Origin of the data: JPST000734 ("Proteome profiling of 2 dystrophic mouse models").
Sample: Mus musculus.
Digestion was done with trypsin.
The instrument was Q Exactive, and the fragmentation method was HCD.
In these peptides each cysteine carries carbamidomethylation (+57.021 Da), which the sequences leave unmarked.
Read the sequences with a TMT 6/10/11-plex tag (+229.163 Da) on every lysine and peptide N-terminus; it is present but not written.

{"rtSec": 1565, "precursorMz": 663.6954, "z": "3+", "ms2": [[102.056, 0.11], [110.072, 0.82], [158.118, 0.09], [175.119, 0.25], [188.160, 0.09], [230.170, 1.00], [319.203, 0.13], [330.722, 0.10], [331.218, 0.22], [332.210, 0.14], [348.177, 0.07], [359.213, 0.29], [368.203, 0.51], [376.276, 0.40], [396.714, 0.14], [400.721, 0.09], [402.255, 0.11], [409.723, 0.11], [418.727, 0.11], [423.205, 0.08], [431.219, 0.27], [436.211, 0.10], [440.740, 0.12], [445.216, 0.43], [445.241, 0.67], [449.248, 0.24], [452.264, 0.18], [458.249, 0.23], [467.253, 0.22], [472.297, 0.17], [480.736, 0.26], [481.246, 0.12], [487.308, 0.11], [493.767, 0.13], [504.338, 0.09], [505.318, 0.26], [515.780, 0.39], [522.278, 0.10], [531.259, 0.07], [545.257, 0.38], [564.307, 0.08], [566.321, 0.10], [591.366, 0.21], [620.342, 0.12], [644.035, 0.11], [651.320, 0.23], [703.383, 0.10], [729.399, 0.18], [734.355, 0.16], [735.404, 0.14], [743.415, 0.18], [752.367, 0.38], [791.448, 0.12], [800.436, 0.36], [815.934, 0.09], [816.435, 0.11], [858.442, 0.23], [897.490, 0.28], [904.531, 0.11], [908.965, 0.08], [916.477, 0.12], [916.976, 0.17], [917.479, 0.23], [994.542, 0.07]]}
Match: ELE[Methyl]NEVENEQKR, tentative, 40%
Measured neutral mass: 1988.064 Da
Fragment assignments:
175.12 → y1+
330.72 → y3++
452.26 → y5++
566.32 → y7++
815.93 → y11++
359.21 → b1+
472.30 → b2+
729.40 → b4+
858.44 → b5+
331.22 → a1+
102.06 → immonium E
230.17 → cleaved tag
816.44 → y11++ isotope